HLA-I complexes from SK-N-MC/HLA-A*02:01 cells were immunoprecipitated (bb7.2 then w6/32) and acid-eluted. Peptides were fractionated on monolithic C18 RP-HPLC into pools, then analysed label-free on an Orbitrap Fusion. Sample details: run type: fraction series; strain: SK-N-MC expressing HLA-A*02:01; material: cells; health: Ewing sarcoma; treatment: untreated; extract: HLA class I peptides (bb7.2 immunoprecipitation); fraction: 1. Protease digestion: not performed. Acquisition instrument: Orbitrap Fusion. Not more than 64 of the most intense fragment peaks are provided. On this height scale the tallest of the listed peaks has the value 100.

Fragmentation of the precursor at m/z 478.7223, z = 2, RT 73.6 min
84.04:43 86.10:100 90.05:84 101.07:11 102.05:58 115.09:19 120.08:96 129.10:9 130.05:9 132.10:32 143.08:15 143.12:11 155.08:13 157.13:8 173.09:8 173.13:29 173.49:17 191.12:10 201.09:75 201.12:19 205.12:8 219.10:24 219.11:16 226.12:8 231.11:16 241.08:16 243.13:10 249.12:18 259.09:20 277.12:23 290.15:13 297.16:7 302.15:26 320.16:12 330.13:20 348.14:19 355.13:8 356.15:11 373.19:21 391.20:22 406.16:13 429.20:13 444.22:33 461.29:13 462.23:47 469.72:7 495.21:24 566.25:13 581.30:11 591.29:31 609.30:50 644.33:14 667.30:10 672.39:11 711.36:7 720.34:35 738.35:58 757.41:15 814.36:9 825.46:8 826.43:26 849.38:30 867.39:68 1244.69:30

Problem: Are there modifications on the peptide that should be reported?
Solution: The answer is no.

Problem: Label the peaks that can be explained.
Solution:
ion	m/z
y1	90.05
y2	219.10
y3	348.14
y4	495.21
y5	566.25
y6	667.30
y7	814.36
b2	143.08
b3	290.15
b4	391.20
b5	462.23
b6	609.30
b7	738.35
b8	867.39
y2-H2O	201.09
y3-H2O	330.13
b4-H2O	373.19
b5-H2O	444.22
b6-H2O	591.29
b7-H2O	720.34
b8-H2O	849.38
a2	115.09
a6	581.30
p-H2O++	469.72
internal-TA-H2O	155.08
internal-TA	173.09
internal-AF-CO	191.12
internal-AF	219.11
internal-FT-H2O	231.11
internal-EE-H2O	241.08
internal-FT	249.12
internal-EE	259.09
internal-FE	277.12
internal-AFT-H2O	302.15
internal-AFT	320.16
internal-FEE	406.16
imm(E)	102.05
imm(F)	120.08

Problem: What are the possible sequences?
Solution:
  AAFTAFEEA	high

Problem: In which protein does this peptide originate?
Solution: Coiled-coil domain-containing protein 124 (CCDC124, Q96CT7), residues 171 to 179.

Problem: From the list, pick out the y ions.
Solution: y1, y2, y3, y4, y5, y6 and y7.

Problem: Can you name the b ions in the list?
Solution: b2, b3, b4, b5, b6, b7 and b8.